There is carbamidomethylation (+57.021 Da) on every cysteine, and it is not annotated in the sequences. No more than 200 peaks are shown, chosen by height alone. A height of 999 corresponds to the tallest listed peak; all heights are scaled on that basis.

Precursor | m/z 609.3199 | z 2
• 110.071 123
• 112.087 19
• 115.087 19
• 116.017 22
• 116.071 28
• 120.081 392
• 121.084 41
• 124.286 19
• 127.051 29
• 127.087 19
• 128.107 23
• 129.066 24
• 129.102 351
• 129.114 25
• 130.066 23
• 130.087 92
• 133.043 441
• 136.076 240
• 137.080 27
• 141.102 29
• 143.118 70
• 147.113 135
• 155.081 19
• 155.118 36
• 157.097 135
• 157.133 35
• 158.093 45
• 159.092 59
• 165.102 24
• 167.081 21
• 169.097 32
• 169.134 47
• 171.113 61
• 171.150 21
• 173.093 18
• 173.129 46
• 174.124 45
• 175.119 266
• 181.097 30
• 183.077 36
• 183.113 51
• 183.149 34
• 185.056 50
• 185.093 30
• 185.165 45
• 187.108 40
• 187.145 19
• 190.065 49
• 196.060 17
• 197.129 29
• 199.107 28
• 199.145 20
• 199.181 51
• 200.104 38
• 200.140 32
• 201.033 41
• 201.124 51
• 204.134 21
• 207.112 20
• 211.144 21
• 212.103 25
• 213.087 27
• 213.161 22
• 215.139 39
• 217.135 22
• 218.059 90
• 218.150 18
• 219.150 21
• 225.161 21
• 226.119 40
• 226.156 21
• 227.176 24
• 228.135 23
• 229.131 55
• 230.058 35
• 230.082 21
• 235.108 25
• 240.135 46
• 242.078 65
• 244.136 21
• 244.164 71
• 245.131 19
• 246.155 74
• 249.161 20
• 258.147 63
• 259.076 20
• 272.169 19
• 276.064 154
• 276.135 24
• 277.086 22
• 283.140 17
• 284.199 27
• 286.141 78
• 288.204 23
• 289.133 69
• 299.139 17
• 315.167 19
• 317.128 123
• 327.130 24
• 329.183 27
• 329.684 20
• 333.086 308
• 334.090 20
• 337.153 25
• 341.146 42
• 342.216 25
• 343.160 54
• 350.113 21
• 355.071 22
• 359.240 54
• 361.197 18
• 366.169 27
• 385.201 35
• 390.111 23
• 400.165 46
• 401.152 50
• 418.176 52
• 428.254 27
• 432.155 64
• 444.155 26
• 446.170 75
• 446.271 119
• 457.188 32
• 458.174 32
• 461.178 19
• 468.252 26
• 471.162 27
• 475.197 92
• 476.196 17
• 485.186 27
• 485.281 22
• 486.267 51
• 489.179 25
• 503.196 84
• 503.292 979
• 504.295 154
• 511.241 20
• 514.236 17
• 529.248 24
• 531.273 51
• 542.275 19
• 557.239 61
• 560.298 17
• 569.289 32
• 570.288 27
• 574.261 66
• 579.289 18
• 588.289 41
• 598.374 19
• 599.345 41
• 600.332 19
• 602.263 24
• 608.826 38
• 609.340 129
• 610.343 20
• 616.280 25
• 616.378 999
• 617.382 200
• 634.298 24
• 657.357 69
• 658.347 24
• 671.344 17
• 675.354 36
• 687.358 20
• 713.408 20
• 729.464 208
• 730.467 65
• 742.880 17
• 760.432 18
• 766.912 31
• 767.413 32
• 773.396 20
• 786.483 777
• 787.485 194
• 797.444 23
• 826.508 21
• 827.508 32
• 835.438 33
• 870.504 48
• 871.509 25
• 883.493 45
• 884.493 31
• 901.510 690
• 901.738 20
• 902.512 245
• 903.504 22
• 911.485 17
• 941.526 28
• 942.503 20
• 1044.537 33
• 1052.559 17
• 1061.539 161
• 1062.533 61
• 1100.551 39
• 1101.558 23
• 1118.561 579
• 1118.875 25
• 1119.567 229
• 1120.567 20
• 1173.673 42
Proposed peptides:
#1 VGCDGLLGSLAR [0.99]
Mods: only the fixed ones
Mass error: +1.5 ppm
Matched intensity: 64%
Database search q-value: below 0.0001
Taxon: Homo sapiens
Residues whose order the peaks leave open: none
Assignments:
m/z 112.087: immonium R-17
m/z 129.102: a2
m/z 129.114: immonium R
m/z 133.043: immonium C(cam)
m/z 143.118: internal GL-28
m/z 157.097: b2
m/z 158.093: y1-17
m/z 171.113: internal GL
m/z 173.129: internal SL-28
m/z 175.119: y1
m/z 183.113: internal SL-18
m/z 190.065: internal GC-28
m/z 199.181: internal LL-28
m/z 201.124: internal SL
m/z 218.059: internal GC
m/z 227.176: internal LL
m/z 229.131: y2-17
m/z 240.135: internal LGS-18
m/z 246.155: y2
m/z 258.147: internal LGS
m/z 276.064: internal CD
m/z 284.199: internal GLL
m/z 286.141: internal DGL
m/z 289.133: a3
m/z 317.128: b3
m/z 329.183: internal GSLA
m/z 333.086: internal GCD
m/z 334.090: internal GCD isotope
m/z 342.216: y3-17
m/z 359.240: y3
m/z 432.155: b4
m/z 446.170: internal CDGL
m/z 446.271: y4
m/z 461.178: a5
m/z 471.162: b5-18
m/z 485.281: y5-18
m/z 486.267: y5-17
m/z 489.179: b5
m/z 503.292: y5
m/z 504.295: y5 isotope
m/z 531.273: y10(2+)
m/z 574.261: a6
m/z 598.374: y6-18
m/z 599.345: y6-17
m/z 602.263: b6
m/z 616.378: y6
m/z 617.382: y6 isotope
m/z 729.464: y7
m/z 730.467: y7 isotope
m/z 786.483: y8
m/z 787.485: y8 isotope
m/z 883.493: y9-18
m/z 884.493: y9-18 isotope
m/z 901.510: y9
m/z 902.512: y9 isotope
m/z 1061.539: y10
m/z 1100.551: y11-18
m/z 1101.558: y11-18 isotope
m/z 1118.561: y11
m/z 1119.567: y11 isotope
m/z 1120.567: y11 2nd isotope

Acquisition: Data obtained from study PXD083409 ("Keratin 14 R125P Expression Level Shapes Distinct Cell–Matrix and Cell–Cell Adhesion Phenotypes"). The sample under study is from Homo sapiens. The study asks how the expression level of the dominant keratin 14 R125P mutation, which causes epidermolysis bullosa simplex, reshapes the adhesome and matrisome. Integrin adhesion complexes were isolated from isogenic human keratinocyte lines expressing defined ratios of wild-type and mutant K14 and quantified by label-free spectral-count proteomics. Recorded for this sample: material: integrin adhesion complexes from keratinocytes; time: 72 h culture; extract: DTBP-crosslinked integrin adhesion complex isolation, in-gel trypsin digestion. Proteins were proteolysed with trypsin. Tandem mass spectra were obtained on Q Exactive HF.